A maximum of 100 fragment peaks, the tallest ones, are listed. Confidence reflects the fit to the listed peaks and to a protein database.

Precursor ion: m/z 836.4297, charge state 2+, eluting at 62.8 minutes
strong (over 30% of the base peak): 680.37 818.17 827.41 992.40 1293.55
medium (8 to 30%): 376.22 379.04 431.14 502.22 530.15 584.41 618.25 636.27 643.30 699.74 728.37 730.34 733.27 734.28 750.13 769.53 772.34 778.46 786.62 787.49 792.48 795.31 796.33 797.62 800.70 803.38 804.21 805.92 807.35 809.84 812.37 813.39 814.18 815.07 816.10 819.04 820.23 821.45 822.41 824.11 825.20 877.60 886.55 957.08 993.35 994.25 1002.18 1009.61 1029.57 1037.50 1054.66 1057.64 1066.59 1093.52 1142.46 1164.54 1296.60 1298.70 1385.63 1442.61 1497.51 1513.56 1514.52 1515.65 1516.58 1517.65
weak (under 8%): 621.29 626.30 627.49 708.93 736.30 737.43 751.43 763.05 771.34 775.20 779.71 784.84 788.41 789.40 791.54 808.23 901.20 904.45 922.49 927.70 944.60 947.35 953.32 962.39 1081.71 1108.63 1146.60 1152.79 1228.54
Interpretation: [TMT6plex]-GSGVLSFDTAEGFR, probability 0.99
Precursor mass error: -1.1 ppm
Matched intensity: 32%
Cleavages seen: 11 of 13
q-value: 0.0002
Observed mass: 1670.845 Da
Order taken from the database: G12-R14
Assignments: 379.04 y3+, 431.14 b3+, 502.22 a4+, 530.15 b4+, 621.29 y11++, 626.30 b5-NH3+, 643.30 b5+, 680.37 y6+, 730.34 b6+, 795.31 y7+, 827.41 p-H2O++, 992.40 b8+, 993.35 b8+ M+1, 1093.52 b9+, 1142.46 y10+, 1146.60 b10-H2O+, 1164.54 b10+, 1293.55 b11+, 1298.70 y12+, 1385.63 y13+

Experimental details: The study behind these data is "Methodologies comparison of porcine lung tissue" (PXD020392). Taxon: Sus scrofa domesticus. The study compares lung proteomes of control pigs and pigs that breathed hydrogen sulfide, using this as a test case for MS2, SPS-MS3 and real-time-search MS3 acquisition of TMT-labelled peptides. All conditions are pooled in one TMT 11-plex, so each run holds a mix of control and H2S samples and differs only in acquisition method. Sample details: material: lung tissue; tmt mix: control and hydrogen sulfide inhalation lung samples; fraction: fraction 4. The enzyme used for digestion was trypsin. MS/MS on Orbitrap Fusion Lumos, fragmentation by CID. Fragment m/z values are accurate only to about 0.5.